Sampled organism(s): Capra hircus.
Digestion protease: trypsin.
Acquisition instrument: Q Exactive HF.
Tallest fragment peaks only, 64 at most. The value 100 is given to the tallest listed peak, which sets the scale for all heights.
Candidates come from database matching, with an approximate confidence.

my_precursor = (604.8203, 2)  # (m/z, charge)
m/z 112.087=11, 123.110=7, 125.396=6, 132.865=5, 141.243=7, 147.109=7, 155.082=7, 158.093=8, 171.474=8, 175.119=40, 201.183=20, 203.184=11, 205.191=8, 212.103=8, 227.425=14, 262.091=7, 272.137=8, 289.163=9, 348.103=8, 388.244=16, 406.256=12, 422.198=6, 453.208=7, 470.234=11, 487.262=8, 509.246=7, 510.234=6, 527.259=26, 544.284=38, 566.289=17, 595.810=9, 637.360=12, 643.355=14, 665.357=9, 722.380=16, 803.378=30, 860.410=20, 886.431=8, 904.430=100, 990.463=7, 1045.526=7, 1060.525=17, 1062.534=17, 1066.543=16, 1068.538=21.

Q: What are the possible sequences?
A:
#1 [iTRAQ8plex]-TC[Carbamidomethyl]VGPTNR - confident

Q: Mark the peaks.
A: 112.087 = imm R-NH3, 155.082 = internal-GP, 158.093 = y1-NH3, 175.119 = y1, 272.137 = y2-NH3, 289.163 = y2, 406.256 = b1, 470.234 = y4-NH3, 487.262 = y4, 527.259 = y5-NH3, 544.284 = y5, 566.289 = b2, 595.810 = precursor-H2O^2+, 637.360 = a3, 643.355 = y6, 665.357 = b3, 722.380 = b4, 803.378 = y7